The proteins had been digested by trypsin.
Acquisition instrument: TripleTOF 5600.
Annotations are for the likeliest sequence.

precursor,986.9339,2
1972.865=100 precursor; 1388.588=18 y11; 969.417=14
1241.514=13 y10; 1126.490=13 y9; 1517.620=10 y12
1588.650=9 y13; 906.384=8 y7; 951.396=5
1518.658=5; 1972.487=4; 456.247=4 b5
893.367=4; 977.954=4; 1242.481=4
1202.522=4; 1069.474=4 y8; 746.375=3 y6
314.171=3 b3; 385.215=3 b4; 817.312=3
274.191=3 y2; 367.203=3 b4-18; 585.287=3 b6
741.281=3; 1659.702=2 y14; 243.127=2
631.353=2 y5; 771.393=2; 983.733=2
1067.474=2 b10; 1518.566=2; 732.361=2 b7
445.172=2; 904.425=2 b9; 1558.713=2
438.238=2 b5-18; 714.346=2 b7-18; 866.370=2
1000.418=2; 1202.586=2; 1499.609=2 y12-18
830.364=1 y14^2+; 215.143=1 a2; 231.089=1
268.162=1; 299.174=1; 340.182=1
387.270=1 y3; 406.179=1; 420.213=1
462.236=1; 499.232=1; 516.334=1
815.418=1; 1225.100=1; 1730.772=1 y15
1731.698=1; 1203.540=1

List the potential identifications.
ELAAAEFDGYC(cam)DDELVR
Estimated probability: 99%